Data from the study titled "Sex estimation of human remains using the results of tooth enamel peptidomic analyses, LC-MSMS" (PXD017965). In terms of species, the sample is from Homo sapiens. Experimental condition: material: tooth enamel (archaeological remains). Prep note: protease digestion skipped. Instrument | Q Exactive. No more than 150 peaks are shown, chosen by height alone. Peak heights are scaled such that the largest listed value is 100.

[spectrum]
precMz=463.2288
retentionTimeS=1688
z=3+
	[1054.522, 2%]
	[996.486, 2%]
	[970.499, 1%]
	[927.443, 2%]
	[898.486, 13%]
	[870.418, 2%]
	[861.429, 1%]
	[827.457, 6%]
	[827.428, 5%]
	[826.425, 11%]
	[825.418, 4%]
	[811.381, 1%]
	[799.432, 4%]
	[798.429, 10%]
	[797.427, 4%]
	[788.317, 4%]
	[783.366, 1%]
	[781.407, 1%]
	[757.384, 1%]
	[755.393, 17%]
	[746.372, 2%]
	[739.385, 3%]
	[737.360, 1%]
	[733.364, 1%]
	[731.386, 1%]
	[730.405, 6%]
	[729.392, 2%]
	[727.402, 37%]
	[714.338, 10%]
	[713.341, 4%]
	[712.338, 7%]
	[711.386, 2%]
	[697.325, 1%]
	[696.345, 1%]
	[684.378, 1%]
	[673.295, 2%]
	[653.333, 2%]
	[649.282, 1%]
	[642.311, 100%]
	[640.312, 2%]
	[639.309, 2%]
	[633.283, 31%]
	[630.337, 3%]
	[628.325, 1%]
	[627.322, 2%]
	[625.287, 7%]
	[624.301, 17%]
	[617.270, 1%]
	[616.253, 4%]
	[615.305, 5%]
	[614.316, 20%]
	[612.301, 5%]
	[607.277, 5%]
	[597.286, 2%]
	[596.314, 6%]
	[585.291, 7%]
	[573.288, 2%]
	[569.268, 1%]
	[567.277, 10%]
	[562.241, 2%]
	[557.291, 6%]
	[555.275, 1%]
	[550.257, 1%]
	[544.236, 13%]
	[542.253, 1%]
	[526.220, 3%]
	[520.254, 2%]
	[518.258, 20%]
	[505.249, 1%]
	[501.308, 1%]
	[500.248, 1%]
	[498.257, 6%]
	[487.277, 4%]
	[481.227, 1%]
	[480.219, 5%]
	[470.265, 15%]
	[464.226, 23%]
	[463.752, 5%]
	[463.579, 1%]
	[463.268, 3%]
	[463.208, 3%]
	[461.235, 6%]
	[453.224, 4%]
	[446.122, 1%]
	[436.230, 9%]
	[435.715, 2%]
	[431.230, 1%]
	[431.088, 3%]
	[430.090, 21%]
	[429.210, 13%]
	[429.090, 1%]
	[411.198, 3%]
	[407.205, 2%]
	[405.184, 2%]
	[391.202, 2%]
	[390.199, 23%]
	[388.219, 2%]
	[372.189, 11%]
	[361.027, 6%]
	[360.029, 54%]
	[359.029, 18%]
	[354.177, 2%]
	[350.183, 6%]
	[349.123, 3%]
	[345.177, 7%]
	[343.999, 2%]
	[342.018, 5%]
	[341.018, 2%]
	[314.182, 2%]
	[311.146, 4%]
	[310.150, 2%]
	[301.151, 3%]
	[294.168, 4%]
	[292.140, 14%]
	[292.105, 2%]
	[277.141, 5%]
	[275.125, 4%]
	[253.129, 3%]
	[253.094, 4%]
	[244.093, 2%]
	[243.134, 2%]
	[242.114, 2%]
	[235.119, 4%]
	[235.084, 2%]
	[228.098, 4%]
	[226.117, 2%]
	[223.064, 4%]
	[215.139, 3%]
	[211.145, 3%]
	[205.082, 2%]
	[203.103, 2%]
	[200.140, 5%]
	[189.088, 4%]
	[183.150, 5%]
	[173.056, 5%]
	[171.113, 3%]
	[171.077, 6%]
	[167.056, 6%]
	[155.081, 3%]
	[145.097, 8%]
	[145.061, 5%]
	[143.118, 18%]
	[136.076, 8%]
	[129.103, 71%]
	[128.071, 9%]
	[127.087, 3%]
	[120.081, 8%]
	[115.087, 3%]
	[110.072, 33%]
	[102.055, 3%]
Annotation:
m/z 205.082: y2 +DA
m/z 390.199: y4 +KG
m/z 461.235: y5 +A
m/z 518.258: y6 +G
m/z 633.283: y7 +D
m/z 746.372: y8 +L
m/z 294.168: b2 +HR
m/z 498.257: b4 +GF
m/z 585.291: b5 +S
m/z 642.311: b6 +G
m/z 755.393: b7 +L
m/z 870.418: b8 +D
m/z 435.715: b8²⁺
m/z 927.443: b9 +G
m/z 244.093: y3-H2O
m/z 372.189: y4-H2O
m/z 500.248: y6-H2O
m/z 616.253: y7-NH3
m/z 277.141: b2-NH3
m/z 567.277: b5-H2O
m/z 624.301: b6-H2O
m/z 625.287: b6-NH3
m/z 555.275: b11-NH3²⁺
m/z 470.265: a4
m/z 557.291: a5
m/z 614.316: a6
m/z 727.402: a7
m/z 301.151: int KGD
m/z 314.182: int GAKG
m/z 110.072: imm H
m/z 120.081: imm F
m/z 391.202: y4 M+1
Candidate: HRGFSGLDGAKGDA
Conf.: near certain
PTMs: none
Chemical formula: C58H90N20O20
Error: +0.4 ppm
Matched intensity: 40%
Bond coverage: 9 of 13
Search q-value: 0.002
From protein: Collagen alpha-1(I) chain (COL1A1, P02452)
Stretches of unproven order: H1-R2, G3-F4, K11-G12, D13-A14